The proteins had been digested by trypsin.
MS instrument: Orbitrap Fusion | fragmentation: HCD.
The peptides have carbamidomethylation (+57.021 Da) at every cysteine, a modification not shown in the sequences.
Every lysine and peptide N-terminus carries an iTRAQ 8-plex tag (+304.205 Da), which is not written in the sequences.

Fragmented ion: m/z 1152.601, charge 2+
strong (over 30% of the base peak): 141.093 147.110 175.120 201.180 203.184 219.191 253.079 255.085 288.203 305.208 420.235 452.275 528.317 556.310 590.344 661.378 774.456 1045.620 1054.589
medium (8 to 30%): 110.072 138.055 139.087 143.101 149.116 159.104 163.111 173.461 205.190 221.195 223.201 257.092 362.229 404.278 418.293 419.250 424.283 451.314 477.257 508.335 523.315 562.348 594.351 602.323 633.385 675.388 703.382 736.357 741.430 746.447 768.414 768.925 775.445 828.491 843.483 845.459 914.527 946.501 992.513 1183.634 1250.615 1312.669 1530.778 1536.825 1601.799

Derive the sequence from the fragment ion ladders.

Precursor neutral mass is 2303.187 Da (m/z 1152.601, charge state 2+).

The y series goes from the C-terminus, and its starting value is water plus a proton (19.018):
y1 175.120: +156.102 = R
y2 288.203: +113.083 = L/I
y? 602.323: +314.120 = a gap consistent with Q + W
y? 828.491: +226.168 = a mass that would fit L/I + L/I
y? 1054.589: +226.098 = a gap consistent with E + P
y? 1183.634: +129.045 = E
y? 1312.669: +129.035 = E
y? 1530.778: +218.109 = a gap consistent with A + F
y? 1601.799: +71.021 = A
Difference between MH+ and the last y ion: 702.40 = an open gap

We read the b series from the N-terminus, starting from a proton (1.007):
b1 362.229: +361.222 = G with the terminal +304.21
b2 419.250: +57.021 = G
b3 556.310: +137.060 = H
b4 703.382: +147.072 = F
b6 845.459: +142.077 = a mass that would fit A + A
b7 992.513: +147.054 = F
b9 1250.615: +258.102 = a mass that would fit E + E

The complement of y 1530.778 lies 71.03 from b 845.459: A

The steps fix GGHFAAFEE[gap 226.098][gap 226.168][gap 314.120]LR, where a mass stands for residues that they leave open. L = Leu or Ile.

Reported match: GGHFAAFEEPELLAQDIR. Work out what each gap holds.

PE accounts for the 226.098 gap (calc. 226.095).
LL accounts for the 226.168 gap (calc. 226.168).
AQD accounts for the 314.120 gap (calc. 314.123).
Total: 2303.185 Da calculated, 2303.187 Da from the precursor.

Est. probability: 99%
Labelled peaks:
m/z 110.072: imm. H
m/z 175.120: y_1
m/z 288.203: y_2
m/z 362.229: b_1
m/z 419.250: b_2
m/z 528.317: a_3
m/z 556.310: b_3
m/z 602.323: y_5
m/z 675.388: a_4
m/z 703.382: b_4
m/z 828.491: y_7
m/z 845.459: b_6
m/z 992.513: b_7
m/z 1054.589: y_9
m/z 1183.634: y_10
m/z 1250.615: b_9
m/z 1312.669: y_11
m/z 1530.778: y_13
m/z 1601.799: y_14